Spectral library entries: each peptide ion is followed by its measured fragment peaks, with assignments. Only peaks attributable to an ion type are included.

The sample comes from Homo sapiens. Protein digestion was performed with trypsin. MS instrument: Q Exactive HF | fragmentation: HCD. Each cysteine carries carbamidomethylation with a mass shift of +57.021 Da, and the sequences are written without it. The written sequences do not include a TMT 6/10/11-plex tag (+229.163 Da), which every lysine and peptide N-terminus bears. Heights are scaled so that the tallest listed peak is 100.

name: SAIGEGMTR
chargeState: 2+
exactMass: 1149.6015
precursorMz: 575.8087
mz	Rel. Int.	annotation
112.087	14	immonium R-NH3
158.092	34	y1-NH3
175.119	83	y1
187.071	14	GE internal
230.170	91	tag ion
244.093	18	GEG internal
259.140	38	y2-NH3
276.167	10	y2
289.207	21	a1
317.202	42	b1
360.244	21	a2
388.239	66	b2
447.202	10	y4-NH3
464.228	66	y4
473.328	17	a3
501.323	45	b3
558.345	44	b4
633.266	16	y6-NH3
650.292	23	y6
659.392	23	a5
687.387	50	b5
744.409	100	b6
763.377	12	y7
834.413	23	y8
847.454	15	a7
875.449	17	b7
END
Conf.: 0.99

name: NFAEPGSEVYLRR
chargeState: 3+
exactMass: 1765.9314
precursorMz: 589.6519
mz	Rel. Int.	annotation
112.087	10	immonium R-NH3
120.081	20	immonium F
136.076	39	immonium Y
155.082	14	PG internal
175.119	53	y1
230.170	100	tag ion
316.218	10	a1
344.213	48	b1
353.721	9	y5^2
463.285	17	a2
491.282	52	b2
538.796	20	y9^2
562.319	39	b3
663.366	13	a4
691.361	49	b4
962.505	12	y8-NH3
1059.557	10	y9-NH3
END
Conf.: 0.99

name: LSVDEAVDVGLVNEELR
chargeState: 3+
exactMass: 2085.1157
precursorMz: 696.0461
mz	Rel. Int.	annotation
175.119	41	y1
230.170	100	tag ion
288.203	32	y2
529.356	21	b3
644.382	76	b4
660.331	23	y5
759.399	29	y6
773.425	89	b5
844.462	61	b6
929.505	61	y8
1058.558	36	b8
END
Conf.: 0.99

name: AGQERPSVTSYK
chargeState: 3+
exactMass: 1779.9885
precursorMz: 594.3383
mz	Rel. Int.	annotation
112.087	8	immonium R-NH3
136.076	14	immonium Y
185.092	7	PS internal
230.170	100	tag ion
273.212	13	a1
301.207	14	b1
358.229	13	b2
376.276	33	y1
386.219	10	b5^2
458.293	8	a3
486.287	26	b3
539.339	19	y2
587.336	10	a4
615.330	20	b4
626.371	23	y3
727.419	31	y4
754.405	24	b5-NH3
938.488	7	b7-NH3
1010.572	19	y7
END
Conf.: 0.99

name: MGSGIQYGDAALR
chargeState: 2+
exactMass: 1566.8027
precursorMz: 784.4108
mz	Rel. Int.	annotation
136.076	20	immonium Y
158.092	13	y1-NH3
175.119	42	y1
230.170	100	tag ion
271.176	13	y2-NH3
333.215	12	a1
361.210	11	b1
418.232	7	b2
430.277	64	y4
505.264	10	b3
562.286	32	b4
647.374	14	a5
675.370	28	b5
765.388	7	y7
803.428	34	b6
1138.539	20	b9
1207.606	12	y12
END
Conf.: 0.99

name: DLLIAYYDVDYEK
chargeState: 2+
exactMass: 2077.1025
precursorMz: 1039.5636
mz	Rel. Int.	annotation
136.076	15	immonium Y
230.170	100	tag ion
345.197	47	b1
376.276	46	y1
430.286	18	a2
458.281	45	b2
505.318	10	y2
543.370	11	a3
571.365	55	b3
668.381	18	y3
684.449	21	b4
755.487	17	b5
783.410	6	y4
882.477	5	y5
1160.571	3	y7
1196.641	6	b8
END
Conf.: 0.99